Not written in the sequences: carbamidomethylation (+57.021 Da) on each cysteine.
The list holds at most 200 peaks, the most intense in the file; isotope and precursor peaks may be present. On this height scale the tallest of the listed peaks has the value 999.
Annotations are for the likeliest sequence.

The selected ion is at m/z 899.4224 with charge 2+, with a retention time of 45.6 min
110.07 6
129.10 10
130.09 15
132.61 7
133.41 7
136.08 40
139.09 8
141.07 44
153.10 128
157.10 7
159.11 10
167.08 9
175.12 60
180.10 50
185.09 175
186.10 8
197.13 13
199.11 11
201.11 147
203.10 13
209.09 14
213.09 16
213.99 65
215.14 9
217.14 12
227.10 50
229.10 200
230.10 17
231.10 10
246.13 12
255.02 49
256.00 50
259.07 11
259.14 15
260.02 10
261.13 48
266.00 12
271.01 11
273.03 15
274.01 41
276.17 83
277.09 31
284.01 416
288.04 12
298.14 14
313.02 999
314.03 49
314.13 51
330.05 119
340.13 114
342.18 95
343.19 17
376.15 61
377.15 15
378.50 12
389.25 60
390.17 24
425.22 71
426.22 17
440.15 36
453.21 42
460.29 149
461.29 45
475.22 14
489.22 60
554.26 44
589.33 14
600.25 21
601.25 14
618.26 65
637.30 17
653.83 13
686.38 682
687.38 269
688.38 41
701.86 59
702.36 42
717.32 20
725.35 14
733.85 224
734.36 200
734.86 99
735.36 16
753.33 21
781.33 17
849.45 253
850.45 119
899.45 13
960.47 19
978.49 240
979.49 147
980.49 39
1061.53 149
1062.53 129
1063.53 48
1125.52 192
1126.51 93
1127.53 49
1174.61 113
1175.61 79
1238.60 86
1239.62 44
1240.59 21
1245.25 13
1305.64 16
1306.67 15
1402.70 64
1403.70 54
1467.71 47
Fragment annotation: y1 +R 175.12, y2 +T 276.17, y3 +I 389.25, y4 +A 460.29, y5 +E 589.33, y6 +P 686.38, y7 +Y 849.45, y7++ 425.22, y8 +E 978.49, y9 +M(ox) 1125.52, y10 +L 1238.60, y12++ +PM 733.85, b2 +TT 203.10, y2-NH3 259.14, y8-H2O 960.47, y9-CH4SO 1061.53, y9-H2O++ 554.26, y10-CH4SO 1174.61, y11-CH4SO 1305.64, y12-CH4SO 1402.70, y12-CH4SO++ 701.86, b2-H2O 185.09, b3-H2O 314.13, internal-PEA 298.14, internal-PML 342.18, internal-LM(ox)E 390.17, internal-M(ox)EY 440.15, internal-PMLM(ox) 489.22, internal-PMLM(ox)E 618.26, internal-PMLM(ox)EY 781.33, immonium Y 136.08, b2-H2O isotope 186.10, internal-PML isotope 343.19, y4 isotope 461.29, y6 isotope 687.38, y6 2nd isotope 688.38, y12-CH4SO++ isotope 702.36, y12++ isotope 734.36, y12++ 2nd isotope 734.86, y12++ 3rd isotope 735.36, y7 isotope 850.45, y8 isotope 979.49, y8 2nd isotope 980.49, y9-CH4SO isotope 1062.53, y9-CH4SO 2nd isotope 1063.53, y10-CH4SO isotope 1175.61, y10 isotope 1239.62, y12-CH4SO isotope 1403.70
Possible sequences:
  TTEPMLM(ox)EYPEAITR | 99%
Mods: oxidation on M7
Elemental formula: C77H124N18O27S2
Share of listed intensity explained: 57%
Bond coverage: 12 of 14
Taxon: Homo sapiens
Observed mass: 1796.830 Da
Stretches of unproven order: P4-M5

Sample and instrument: Sample origin: Homo sapiens. Frag. method: HCD.